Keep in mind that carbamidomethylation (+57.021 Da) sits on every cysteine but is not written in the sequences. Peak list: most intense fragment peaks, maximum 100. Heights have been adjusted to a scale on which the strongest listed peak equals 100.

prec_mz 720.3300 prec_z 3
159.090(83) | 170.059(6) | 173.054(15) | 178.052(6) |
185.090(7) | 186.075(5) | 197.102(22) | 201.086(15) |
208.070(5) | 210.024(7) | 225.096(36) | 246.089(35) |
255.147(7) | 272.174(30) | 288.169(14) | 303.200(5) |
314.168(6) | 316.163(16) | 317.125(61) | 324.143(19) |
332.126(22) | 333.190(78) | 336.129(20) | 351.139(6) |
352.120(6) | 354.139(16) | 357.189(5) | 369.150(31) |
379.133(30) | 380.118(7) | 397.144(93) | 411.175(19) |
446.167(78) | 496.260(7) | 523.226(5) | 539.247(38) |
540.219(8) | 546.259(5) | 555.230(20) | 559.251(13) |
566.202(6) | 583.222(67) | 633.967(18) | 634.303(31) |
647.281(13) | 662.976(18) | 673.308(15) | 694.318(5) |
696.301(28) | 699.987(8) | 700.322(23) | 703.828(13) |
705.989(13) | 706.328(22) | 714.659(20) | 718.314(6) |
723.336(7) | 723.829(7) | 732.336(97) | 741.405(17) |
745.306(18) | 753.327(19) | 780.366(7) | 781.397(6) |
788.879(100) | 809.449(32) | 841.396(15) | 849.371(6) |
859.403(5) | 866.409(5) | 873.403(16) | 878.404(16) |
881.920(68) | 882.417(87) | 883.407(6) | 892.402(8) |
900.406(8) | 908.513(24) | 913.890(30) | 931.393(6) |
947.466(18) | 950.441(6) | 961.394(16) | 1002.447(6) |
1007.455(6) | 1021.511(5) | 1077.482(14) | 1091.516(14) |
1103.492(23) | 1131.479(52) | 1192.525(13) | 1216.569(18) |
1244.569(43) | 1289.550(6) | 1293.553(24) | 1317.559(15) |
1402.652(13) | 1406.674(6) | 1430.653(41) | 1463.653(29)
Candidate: [+43.0058]-ESHWIGLTDSERENEWK (90%)
Modifications: carbamylation on the N-terminus | Chemical formula: C93H135N27O33 | Calculated monoisotopic mass: 2157.9716 Da | Precursor mass error: -1.6 ppm | Explained intensity: 58% | Bond coverage: 11 of 16 | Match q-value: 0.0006 | Protein match: Collectin-12 (COLEC12, Q5KU26) | Position in protein: 662-678 | Order taken from the database: S10-N14, W16-K17
Fragment annotation: imm(W) 159.09, b1 173.05, int SH-CO 197.10, int SH 225.10, y2-NH3 316.16, int HW 324.14, y2 333.19, int WIG 357.19, a3 369.15, b3-H2O 379.13, b3 397.14, int SHW 411.18, y8++ 539.25, a4 555.23, y4-NH3 559.25, b4 583.22, y15+++ 633.97, y15+++ 13C 634.30, y10++ 647.28, y16+++ 662.98, b5 696.30, y11++ 703.83, precursor-NH3+++ 714.66, y12-H2O++ 723.34, y12-NH3++ 723.83, y12++ 732.34, b6 753.33, y13-NH3++ 780.37, y13++ 788.88, b14++ 849.37, b7 866.41, y14-NH3++ 873.40, y14++ 881.92, y14++ 13C 882.42, b15++ 913.89, y15++ 950.44, y8 1077.48, y9 1192.53, y10 1293.55, y12 1463.65

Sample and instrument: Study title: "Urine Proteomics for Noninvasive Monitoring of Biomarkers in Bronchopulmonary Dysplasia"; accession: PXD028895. Biological source: Homo sapiens. Sample details: material: urine; time: within 72 hours of birth; extract: MStern Blotting tryptic digest. Protease: trypsin. Measured on Q Exactive (HCD).